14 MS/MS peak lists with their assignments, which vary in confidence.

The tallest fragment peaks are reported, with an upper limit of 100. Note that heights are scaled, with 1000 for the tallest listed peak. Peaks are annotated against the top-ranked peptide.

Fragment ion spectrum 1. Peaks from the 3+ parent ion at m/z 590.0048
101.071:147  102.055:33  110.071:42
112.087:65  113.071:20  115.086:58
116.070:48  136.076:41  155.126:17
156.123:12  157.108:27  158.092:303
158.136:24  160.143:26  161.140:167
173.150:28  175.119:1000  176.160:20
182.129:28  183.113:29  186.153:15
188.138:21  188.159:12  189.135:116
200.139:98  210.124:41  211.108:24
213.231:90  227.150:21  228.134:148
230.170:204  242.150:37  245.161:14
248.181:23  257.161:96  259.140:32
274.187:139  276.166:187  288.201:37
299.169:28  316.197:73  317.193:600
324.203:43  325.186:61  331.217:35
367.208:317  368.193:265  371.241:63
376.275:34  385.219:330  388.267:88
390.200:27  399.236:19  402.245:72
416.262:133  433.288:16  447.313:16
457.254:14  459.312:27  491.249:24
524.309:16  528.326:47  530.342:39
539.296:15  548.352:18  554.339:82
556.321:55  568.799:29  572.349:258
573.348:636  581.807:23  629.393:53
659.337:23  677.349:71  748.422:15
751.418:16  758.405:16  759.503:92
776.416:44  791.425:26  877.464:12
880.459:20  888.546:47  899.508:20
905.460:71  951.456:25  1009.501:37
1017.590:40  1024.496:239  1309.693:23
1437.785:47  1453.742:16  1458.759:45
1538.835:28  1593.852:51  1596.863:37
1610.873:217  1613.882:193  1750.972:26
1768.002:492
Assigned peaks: y1 = 175.119, y4 = 759.503, y5 = 888.546, y6 = 1017.590, y8 = 1309.693, y9^3+ = 556.321, b2 = 459.312, b4 = 751.418, b5 = 880.459, b6 = 1009.501, y1-18 = 157.108, y1-17 = 158.092, y3-17 = 629.393, b4-18^2+ = 367.208, precursor = 1768.002, E immonium = 102.055, R-17 immonium = 112.087, Y immonium = 136.076, intact tag = 230.170
First choice: TK(+229.16)YEEEINK(+229.16)R (very strong, 98%)
Mass error: -0.4 ppm
Share of listed intensity explained: 32%
Organism: Homo sapiens
Neutral mass: 1766.993 Da
Order not fixed by the main ion series: Y3-E4, I7-K9

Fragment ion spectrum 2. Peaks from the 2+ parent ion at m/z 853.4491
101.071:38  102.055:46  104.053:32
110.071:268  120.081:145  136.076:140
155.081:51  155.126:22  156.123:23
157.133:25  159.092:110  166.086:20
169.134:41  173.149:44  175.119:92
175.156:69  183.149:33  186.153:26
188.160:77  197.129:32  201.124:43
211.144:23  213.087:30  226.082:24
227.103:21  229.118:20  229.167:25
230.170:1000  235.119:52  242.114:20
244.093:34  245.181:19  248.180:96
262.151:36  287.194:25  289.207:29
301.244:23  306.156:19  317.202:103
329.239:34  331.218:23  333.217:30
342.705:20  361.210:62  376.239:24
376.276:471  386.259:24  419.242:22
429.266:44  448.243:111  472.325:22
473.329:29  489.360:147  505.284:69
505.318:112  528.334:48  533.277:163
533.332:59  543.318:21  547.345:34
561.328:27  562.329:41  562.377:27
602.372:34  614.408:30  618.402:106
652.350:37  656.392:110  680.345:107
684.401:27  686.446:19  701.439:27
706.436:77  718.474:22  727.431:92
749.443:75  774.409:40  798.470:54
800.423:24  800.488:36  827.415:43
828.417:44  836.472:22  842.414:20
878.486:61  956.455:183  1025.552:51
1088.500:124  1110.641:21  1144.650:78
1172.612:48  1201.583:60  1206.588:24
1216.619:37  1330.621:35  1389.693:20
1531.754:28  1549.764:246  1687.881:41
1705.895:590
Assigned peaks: y1 = 376.276, y2 = 505.318, y3 = 618.402, y4 = 749.443, y5 = 878.486, y6 = 1025.552, y7 = 1172.612, b1 = 317.202, b3 = 533.277, b4 = 680.345, b5 = 827.415, b6 = 956.455, a1 = 289.207, a2 = 376.239, a3 = 505.284, a4 = 652.350, E immonium = 102.055, M immonium = 104.053, F immonium = 120.081, intact tag = 230.170, b5 iso1 = 828.417
First choice: (+229.16)-SSEFFEMLEK(+229.16) as its M+1 isotope (very strong, 99%)
Share of listed intensity explained: 40%
Organism: Homo sapiens
Neutral mass: 1704.884 Da (M+1 peak)
Order not fixed by the main ion series: S2-E3

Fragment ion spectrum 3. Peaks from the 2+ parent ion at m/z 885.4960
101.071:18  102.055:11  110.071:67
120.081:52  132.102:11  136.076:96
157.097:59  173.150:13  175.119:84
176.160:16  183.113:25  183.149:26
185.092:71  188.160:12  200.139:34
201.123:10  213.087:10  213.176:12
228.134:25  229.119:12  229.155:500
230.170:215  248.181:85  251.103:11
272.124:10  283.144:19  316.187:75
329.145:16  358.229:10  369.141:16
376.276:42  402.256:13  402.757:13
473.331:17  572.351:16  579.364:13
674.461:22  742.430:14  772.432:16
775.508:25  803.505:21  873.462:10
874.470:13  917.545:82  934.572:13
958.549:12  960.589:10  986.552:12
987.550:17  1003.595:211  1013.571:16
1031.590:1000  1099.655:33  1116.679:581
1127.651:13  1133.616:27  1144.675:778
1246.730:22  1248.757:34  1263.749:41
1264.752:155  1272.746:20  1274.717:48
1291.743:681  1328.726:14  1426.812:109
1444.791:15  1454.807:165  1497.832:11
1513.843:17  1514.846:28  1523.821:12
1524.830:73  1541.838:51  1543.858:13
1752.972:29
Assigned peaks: y1 = 132.102, y2 = 229.155, y3 = 316.187, b2 = 674.461, b3 = 803.505, b4 = 917.545, b5 = 1031.590, b6 = 1144.675, b7 = 1291.743, b8 = 1454.807, b9 = 1541.838, b5-18 = 1013.571, b6-17 = 1127.651, b7-17 = 1274.717, b9-18 = 1523.821, a3 = 775.508, a5 = 1003.595, a6 = 1116.679, a7 = 1263.749, a8 = 1426.812, a9 = 1513.843, int. SP-28 = 157.097, int. SP = 185.092, int. NI-28 = 200.139, int. NI = 228.134, int. YS = 251.103, E immonium = 102.055, F immonium = 120.081, Y immonium = 136.076, intact tag = 230.170, a9 iso1 = 1514.846
First choice: (+229.16)-SK(+229.16)ENNIFYSPI (very strong, 99%)
Mass error: +0.5 ppm
Share of listed intensity explained: 82%
Neutral mass: 1768.977 Da
Order not fixed by the main ion series: S1-K2

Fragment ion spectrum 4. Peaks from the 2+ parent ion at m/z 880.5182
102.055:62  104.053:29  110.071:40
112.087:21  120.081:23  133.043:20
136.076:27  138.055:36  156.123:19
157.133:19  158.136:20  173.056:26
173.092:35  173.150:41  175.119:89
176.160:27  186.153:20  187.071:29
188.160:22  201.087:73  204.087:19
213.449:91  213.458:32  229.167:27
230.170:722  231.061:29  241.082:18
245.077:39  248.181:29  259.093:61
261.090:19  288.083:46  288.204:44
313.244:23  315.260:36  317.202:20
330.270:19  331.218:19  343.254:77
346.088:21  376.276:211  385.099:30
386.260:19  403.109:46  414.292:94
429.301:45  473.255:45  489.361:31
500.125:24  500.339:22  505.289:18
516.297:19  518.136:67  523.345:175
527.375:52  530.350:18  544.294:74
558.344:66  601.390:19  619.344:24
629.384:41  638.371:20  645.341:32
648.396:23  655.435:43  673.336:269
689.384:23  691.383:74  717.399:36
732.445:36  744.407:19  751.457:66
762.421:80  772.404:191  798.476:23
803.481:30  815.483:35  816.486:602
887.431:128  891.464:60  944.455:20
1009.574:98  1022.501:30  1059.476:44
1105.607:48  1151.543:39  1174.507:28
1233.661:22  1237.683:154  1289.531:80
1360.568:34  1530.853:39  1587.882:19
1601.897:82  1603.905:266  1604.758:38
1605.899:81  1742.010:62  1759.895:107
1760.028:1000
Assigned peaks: y1 = 376.276, y2 = 489.361, y5 = 732.445, y6 = 803.481, y9 = 1105.607, y10 = 1233.661, b1 = 343.254, b2 = 414.292, b3 = 527.375, b4 = 655.435, a1 = 315.260, precursor = 1760.028, E immonium = 102.055, intact tag = 230.170
First choice: (+229.16)-LAIQSSQAGGELK(+229.16) (moderate, 80%)
Neutral mass: 1759.022 Da

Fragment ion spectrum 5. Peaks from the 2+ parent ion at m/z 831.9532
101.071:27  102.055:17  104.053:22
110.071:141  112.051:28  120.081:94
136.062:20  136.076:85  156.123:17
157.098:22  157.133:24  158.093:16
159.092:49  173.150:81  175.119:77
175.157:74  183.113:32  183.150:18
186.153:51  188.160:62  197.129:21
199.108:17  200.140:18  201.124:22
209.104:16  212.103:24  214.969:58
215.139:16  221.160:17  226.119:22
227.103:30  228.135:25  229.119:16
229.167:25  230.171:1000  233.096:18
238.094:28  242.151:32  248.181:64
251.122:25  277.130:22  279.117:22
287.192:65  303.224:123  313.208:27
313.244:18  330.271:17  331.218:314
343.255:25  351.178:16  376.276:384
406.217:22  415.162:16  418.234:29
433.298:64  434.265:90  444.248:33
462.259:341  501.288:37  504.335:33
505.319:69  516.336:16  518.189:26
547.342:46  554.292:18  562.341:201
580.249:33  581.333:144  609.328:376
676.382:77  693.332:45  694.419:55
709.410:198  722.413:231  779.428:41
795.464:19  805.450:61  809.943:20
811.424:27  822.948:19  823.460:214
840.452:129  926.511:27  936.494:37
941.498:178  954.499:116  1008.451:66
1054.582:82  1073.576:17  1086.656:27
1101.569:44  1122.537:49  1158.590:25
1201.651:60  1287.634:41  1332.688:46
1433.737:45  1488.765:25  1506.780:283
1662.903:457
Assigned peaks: y1 = 376.276, y2 = 505.319, y3 = 562.341, y4 = 709.410, y5 = 840.452, y6 = 941.498, y7 = 1054.582, y8 = 1201.651, y9 = 1332.688, b1 = 331.218, b2 = 462.259, b3 = 609.328, b4 = 722.413, b5 = 823.460, b6 = 954.499, b7 = 1101.569, b8 = 1158.590, b9 = 1287.634, b2-18 = 444.248, b5-18 = 805.450, b6-18 = 936.494, a1 = 303.224, a2 = 434.265, a3 = 581.333, a4 = 694.419, a5 = 795.464, a6 = 926.511, a7 = 1073.576, precursor-18^2+ = 822.948, precursor = 1662.903, int. LT-18 = 197.129, int. LT = 215.139, int. TM = 233.096, int. MF-28 = 251.122, int. MF = 279.117, E immonium = 102.055, M immonium = 104.053, F immonium = 120.081, intact tag = 230.171
First choice: (+229.16)-TMFLTMFGEK(+229.16) (very strong, 99%)
Mass error: -0.5 ppm
Share of listed intensity explained: 68%
Neutral mass: 1661.892 Da
Order not fixed by the main ion series: none

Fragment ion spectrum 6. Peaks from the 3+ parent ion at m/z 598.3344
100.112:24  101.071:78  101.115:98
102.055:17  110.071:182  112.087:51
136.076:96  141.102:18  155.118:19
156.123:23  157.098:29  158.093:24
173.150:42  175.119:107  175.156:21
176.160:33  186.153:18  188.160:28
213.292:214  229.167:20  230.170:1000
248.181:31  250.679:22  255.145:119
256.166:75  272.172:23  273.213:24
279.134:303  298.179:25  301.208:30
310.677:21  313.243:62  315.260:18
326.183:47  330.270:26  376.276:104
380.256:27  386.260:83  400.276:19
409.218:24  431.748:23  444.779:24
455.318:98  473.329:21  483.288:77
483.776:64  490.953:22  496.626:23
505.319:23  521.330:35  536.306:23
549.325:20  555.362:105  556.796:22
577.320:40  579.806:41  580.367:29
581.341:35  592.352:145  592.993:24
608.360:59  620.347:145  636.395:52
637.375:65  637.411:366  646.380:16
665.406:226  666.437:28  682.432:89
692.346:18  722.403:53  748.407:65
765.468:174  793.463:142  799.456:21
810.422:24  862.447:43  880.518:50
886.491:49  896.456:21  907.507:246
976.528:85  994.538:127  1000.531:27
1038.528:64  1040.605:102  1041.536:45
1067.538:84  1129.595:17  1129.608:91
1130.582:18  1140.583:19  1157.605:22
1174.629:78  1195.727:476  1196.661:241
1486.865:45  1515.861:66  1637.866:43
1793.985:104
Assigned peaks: y2 = 279.134, y3 = 636.395, y4 = 799.456, y5 = 886.491, y6 = 1000.531, b4 = 665.406, b5 = 793.463, b6 = 907.507, b7 = 994.538, b8 = 1157.605, b3-17^2+ = 256.166, b7-18 = 976.528, b8-17 = 1140.583, a4 = 637.411, a5 = 765.468, a8 = 1129.608, int. SYK(+229.16) = 608.360, int. NSYK(+229.16) = 722.403, Q immonium = 101.071, H immonium = 110.071, Y immonium = 136.076, intact tag = 230.170
First choice: (+229.16)-R(+28.03)GGHQNSYK(+229.16)PY (moderate, 70%)
Neutral mass: 1791.981 Da

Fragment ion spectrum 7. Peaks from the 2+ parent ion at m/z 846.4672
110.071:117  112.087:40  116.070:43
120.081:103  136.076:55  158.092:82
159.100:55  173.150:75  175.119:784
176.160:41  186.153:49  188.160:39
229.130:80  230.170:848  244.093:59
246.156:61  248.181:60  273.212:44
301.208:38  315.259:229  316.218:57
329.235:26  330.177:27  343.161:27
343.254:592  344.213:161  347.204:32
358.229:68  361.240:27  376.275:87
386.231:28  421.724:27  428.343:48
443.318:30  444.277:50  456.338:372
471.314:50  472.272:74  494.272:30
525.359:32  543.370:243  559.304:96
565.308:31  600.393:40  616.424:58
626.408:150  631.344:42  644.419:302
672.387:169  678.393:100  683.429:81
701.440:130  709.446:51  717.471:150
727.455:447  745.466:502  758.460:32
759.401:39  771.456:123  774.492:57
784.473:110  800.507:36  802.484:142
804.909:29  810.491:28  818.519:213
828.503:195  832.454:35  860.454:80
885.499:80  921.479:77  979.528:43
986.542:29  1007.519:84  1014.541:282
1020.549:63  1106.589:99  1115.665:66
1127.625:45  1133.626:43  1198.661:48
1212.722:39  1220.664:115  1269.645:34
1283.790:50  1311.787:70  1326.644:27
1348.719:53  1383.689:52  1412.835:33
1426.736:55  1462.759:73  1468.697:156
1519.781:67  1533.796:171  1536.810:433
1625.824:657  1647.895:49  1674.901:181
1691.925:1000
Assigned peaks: y1 = 175.119, y2 = 246.156, y3 = 347.204, y4 = 494.272, y5 = 565.308, y6 = 678.393, y8 = 921.479, y9 = 1020.549, y10 = 1133.626, y11 = 1220.664, y12 = 1348.719, b1 = 344.213, b2 = 472.272, b3 = 559.304, b4 = 672.387, b5 = 771.456, b6 = 885.499, b7 = 1014.541, b8 = 1127.625, b9 = 1198.661, y1-17 = 158.092, y2-17 = 229.130, y3-17 = 330.177, a1 = 316.218, a2 = 444.277, a7 = 986.542, precursor = 1691.925, int. VNE = 343.161, R-17 immonium = 112.087, F immonium = 120.081, intact tag = 230.170
First choice: (+229.16)-NQSLVNELAFTAR (very strong, 99%)
Mass error: -0.4 ppm
Share of listed intensity explained: 38%
Organism: Homo sapiens
Neutral mass: 1690.920 Da
Order not fixed by the main ion series: none

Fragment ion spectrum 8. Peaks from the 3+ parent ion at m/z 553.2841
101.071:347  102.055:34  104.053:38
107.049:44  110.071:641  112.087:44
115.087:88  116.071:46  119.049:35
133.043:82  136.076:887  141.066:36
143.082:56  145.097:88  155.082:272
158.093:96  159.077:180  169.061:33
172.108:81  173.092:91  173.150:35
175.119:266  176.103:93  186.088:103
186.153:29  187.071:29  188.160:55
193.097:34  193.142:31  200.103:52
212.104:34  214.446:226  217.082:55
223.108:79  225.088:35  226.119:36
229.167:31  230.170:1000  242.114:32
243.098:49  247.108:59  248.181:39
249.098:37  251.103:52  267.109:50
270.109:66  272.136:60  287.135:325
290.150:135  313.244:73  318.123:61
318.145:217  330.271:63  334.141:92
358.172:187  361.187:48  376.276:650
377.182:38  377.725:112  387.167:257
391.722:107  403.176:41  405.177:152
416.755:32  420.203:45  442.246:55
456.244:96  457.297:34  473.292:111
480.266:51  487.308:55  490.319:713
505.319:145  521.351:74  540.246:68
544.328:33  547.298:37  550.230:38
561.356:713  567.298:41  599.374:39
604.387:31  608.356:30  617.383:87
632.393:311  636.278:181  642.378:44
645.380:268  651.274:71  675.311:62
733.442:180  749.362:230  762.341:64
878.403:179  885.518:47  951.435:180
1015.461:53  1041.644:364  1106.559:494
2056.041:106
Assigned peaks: y1 = 376.276, y2 = 490.319, y3 = 561.356, y4 = 632.393, y5 = 733.442, b2 = 159.077, b3 = 287.135, b4 = 358.172, b7 = 675.311, b8 = 762.341, y2-17 = 473.292, y3-17 = 544.328, b2-18 = 141.066, b3-17 = 270.109, int. APG = 226.119, int. PGY = 318.145, int. PGYS = 405.177, Q immonium = 101.071, Y immonium = 136.076, intact tag = 230.170
First choice: TGQAPGYSYTAANK(+229.16) (very strong, 99%)
Mass error: -0.3 ppm
Share of listed intensity explained: 45%
Organism: Homo sapiens
Neutral mass: 1656.830 Da
Order not fixed by the main ion series: T1-G2, P5-Y7

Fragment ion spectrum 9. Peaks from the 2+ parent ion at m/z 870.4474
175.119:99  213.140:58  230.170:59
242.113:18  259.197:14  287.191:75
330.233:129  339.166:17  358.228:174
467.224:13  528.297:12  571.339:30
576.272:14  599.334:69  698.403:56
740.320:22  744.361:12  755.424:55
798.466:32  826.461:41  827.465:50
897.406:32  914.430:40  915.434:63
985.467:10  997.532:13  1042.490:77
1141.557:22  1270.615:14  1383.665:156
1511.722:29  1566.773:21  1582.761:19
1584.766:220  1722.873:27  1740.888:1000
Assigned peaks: y1 = 175.119, y6 = 576.272, y8 = 744.361, y10 = 914.430, y11 = 985.467, y12 = 1042.490, y13 = 1141.557, b1 = 287.191, b2 = 358.228, b4 = 528.297, b5 = 599.334, b6 = 698.403, b7 = 755.424, b8 = 826.461, y10-17 = 897.406, a1 = 259.197, a2 = 330.233, a5 = 571.339, a8 = 798.466, int. AP(+15.99)G = 242.113, int. AP(+15.99)GP = 339.166, int. P(+15.99)GPAGA = 467.224, intact tag = 230.170
First choice: (+229.16)-GAP(+15.99)GAVGAP(+15.99)GPAGATGDR (moderate, 75%)
Neutral mass: 1738.880 Da

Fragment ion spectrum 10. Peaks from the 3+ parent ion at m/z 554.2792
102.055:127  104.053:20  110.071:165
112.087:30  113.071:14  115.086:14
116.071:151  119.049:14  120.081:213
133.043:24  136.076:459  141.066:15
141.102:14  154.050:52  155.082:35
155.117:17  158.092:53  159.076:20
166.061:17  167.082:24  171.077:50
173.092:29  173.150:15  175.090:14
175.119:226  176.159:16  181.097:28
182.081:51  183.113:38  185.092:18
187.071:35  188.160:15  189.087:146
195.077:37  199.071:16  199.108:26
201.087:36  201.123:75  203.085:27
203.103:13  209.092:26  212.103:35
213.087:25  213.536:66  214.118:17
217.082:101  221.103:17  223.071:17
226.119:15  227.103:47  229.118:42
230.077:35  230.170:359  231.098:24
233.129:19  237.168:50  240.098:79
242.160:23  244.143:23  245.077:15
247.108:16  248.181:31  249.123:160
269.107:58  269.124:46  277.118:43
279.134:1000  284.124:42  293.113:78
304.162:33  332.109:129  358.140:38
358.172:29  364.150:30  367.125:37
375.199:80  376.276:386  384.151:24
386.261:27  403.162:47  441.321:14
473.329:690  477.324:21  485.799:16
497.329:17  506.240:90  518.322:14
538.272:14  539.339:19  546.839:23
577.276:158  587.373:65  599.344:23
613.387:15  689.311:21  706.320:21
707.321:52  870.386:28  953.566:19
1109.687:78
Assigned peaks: y1 = 376.276, y2 = 473.329, y2^2+ = 237.168, y3 = 587.373, b2 = 217.082, b3 = 332.109, b2-18 = 199.071, a2 = 189.087, E immonium = 102.055, intact tag = 230.170
First choice: SEDLDNATEVNPK(+229.16) (weak, 40%)
Neutral mass: 1659.816 Da

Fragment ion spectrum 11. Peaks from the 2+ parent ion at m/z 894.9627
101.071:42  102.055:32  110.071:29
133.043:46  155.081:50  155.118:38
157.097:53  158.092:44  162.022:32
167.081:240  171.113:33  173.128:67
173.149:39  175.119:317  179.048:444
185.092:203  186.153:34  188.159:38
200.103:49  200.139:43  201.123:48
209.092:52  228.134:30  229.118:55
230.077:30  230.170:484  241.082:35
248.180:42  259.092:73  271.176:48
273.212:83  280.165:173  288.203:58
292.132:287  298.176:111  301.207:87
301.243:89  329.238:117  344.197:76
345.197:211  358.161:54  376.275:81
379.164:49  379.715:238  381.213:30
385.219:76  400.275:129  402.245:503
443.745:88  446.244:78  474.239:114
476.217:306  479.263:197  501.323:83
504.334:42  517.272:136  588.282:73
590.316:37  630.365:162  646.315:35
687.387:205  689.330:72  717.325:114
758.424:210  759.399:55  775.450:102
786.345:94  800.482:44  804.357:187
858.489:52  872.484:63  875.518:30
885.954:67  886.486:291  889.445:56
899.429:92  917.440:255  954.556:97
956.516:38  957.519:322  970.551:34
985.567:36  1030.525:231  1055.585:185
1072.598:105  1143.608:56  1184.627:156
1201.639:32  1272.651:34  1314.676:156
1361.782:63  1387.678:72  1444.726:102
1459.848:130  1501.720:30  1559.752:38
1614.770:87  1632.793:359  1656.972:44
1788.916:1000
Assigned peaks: y1 = 175.119, y2 = 288.203, y3 = 402.245, y4 = 517.272, y5 = 646.315, y6 = 759.399, y7 = 872.484, y8 = 985.567, y9 = 1072.598, y10 = 1201.639, y12 = 1444.726, b1 = 345.197, b2 = 474.239, b3 = 588.282, b4 = 717.325, b5 = 804.357, b6 = 917.440, b7 = 1030.525, b8 = 1143.608, b9 = 1272.651, b10 = 1387.678, b11 = 1501.720, y1-17 = 158.092, y2-17 = 271.176, y3-17 = 385.219, b5-18 = 786.345, b6-18 = 899.429, a2 = 446.244, a4 = 689.330, a6 = 889.445, precursor-18^2+ = 885.954, precursor = 1788.916, int. LED = 358.161, E immonium = 102.055, intact tag = 230.170
First choice: (+229.16)-DENESLLLEDNIR (very strong, 99%)
Mass error: +0.2 ppm
Share of listed intensity explained: 42%
Organism: Homo sapiens
Neutral mass: 1787.911 Da
Order not fixed by the main ion series: none

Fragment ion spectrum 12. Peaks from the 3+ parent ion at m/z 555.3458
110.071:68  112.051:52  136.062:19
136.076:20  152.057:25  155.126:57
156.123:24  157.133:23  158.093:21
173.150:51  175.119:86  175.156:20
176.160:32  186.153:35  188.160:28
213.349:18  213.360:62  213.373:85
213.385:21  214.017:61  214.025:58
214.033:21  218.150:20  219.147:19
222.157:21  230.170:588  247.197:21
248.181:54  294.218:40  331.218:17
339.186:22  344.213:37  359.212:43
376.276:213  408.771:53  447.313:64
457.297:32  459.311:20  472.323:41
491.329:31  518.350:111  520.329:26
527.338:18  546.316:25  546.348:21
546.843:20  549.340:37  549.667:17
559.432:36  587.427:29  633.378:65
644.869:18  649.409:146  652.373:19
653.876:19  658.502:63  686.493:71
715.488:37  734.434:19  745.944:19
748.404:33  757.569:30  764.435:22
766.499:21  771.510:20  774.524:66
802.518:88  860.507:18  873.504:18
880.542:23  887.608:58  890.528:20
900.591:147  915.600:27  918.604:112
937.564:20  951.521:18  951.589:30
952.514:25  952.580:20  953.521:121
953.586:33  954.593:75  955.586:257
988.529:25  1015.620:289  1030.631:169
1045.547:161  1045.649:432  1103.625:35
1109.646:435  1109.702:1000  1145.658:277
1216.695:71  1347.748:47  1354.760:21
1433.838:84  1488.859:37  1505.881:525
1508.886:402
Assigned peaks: y1 = 376.276, y2 = 447.313, y4 = 649.409, y5 = 764.435, b1 = 587.427, b1^2+ = 294.218, b2 = 686.493, b4 = 900.591, b5 = 1015.620, a1 = 559.432, a2 = 658.502, a3 = 757.569, precursor-18^3+ = 549.340, precursor-17^3+ = 549.667, intact tag = 230.170
First choice: (+229.16)-K(+229.16)VVDN(+0.98)TTAK(+229.16) (weak, 55%)
Neutral mass: 1663.016 Da

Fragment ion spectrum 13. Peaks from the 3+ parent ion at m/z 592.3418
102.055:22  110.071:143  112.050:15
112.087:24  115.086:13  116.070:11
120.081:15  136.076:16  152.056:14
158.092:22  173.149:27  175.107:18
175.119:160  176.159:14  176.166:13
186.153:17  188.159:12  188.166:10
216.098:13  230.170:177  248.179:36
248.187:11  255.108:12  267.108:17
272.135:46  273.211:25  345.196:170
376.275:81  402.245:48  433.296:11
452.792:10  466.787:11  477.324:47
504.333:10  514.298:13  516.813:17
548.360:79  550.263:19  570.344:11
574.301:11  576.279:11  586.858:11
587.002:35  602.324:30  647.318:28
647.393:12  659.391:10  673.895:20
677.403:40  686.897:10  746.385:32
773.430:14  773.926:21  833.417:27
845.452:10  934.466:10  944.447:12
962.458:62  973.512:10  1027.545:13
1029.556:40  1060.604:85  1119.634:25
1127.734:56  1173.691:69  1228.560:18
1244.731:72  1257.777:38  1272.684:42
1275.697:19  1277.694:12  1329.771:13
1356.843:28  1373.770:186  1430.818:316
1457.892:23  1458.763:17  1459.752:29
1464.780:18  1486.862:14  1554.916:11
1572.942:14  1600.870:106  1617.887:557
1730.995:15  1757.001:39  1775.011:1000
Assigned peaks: y1 = 175.119, y3 = 402.245, y5 = 602.324, y9 = 1329.771, y10 = 1430.818, b1 = 345.196, b5 = 1060.604, b6 = 1173.691, b7 = 1244.731, b8 = 1373.770, b9 = 1486.862, b10 = 1600.870, y1-17 = 158.092, y2-17 = 272.135, precursor = 1775.011, E immonium = 102.055, R-17 immonium = 112.087, intact tag = 230.170
First choice: (+229.16)-N(+0.98)TK(+229.16)QEIAEINR (strong, 95%)
Mass error: +2.5 ppm
Share of listed intensity explained: 54%
Neutral mass: 1774.004 Da
Order not fixed by the main ion series: K3-E5

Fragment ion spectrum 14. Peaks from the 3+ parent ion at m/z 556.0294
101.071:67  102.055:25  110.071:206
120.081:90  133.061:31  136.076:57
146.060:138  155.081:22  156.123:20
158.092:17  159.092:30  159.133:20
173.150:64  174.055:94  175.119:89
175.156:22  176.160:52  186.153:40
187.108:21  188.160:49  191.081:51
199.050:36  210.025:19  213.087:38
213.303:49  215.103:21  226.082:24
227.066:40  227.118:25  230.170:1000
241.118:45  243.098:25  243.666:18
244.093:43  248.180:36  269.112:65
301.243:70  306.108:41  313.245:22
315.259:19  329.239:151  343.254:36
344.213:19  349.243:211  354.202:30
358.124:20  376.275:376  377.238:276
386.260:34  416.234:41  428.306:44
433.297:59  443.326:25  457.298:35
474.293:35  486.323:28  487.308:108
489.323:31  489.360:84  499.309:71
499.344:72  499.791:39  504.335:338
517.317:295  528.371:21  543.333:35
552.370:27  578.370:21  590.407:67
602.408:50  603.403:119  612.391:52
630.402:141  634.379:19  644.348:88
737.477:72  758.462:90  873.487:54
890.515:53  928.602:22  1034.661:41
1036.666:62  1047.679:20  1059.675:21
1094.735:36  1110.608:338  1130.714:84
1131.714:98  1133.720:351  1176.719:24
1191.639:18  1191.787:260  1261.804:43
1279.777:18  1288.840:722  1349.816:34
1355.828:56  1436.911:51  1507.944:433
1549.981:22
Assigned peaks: y1 = 376.275, y2 = 489.360, y3 = 590.407, y4 = 737.477, y5 = 1094.735, y6 = 1191.787, y7 = 1288.840, b1 = 377.238, b2 = 474.293, b4 = 928.602, b6 = 1176.719, a1 = 349.243, int. PPK(+229.16) = 552.370, F immonium = 120.081, intact tag = 230.170
First choice: (+229.16)-FPPK(+229.16)FTLK(+229.16) as its M+1 isotope (very strong, 99%)
Share of listed intensity explained: 37%
Organism: Homo sapiens
Neutral mass: 1665.066 Da (M+1 peak)
Order not fixed by the main ion series: none

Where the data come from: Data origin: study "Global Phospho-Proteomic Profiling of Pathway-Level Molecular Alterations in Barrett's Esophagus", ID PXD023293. Source species: Homo sapiens. The sample was digested using trypsin. Source instrument: Q Exactive HF-X. Processing: isotope clusters collapsed and converted to charge 1; other peaks left as measured.